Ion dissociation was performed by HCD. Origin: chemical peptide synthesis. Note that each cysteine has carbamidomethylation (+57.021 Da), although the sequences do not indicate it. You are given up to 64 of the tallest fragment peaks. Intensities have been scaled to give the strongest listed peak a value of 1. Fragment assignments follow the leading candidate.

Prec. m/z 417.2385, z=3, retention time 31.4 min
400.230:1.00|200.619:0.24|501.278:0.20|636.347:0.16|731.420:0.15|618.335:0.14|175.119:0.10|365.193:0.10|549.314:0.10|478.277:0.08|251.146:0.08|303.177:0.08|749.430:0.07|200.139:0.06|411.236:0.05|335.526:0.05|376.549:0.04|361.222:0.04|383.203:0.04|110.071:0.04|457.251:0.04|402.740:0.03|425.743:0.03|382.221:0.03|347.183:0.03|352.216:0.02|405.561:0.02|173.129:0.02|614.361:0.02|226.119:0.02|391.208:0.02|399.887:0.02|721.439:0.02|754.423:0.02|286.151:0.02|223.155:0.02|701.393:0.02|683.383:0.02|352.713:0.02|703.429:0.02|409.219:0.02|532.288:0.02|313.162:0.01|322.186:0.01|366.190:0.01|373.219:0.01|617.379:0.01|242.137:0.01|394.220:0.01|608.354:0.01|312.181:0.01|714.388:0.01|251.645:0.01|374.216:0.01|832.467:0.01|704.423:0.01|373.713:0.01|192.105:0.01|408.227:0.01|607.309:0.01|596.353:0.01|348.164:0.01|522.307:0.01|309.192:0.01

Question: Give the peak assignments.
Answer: y1 +R at 175.12, y2 +Q at 303.18, y3 +P at 400.23, y3(2+) at 200.62, y4 +T at 501.28, y4(2+) at 251.15, y5 +L at 614.36, y6 +S at 701.39, b3 +NLH at 365.19, b4 +L at 478.28, b5 +A at 549.31, b6 +S at 636.35, b7 +L at 749.43, b8(2+) +T at 425.74, y2-NH3 at 286.15, y3-H2O at 382.22, y3-NH3 at 383.20, y3-NH3(2+) at 192.11, y4-H2O(2+) at 242.14, y5-H2O at 596.35, y6-H2O at 683.38, y7-H2O at 754.42, b3-H2O at 347.18, b3-NH3 at 348.16, b5-NH3 at 532.29, b6-H2O at 618.34, b7-H2O at 731.42, b8-H2O at 832.47, a2 at 200.14, a6 at 608.35, a7 at 721.44, precursor-H2O(3+) at 411.24, int PQ at 226.12, int HLA at 322.19, int HLAS at 409.22, Imm-H at 110.07

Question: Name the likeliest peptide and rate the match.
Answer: NLHLASLTPQR
Chance of being right: 0.99

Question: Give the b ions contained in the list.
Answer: b3, b4, b5, b6, b7 and b8.

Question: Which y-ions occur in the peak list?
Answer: y1, y2, y3, y4, y5 and y6.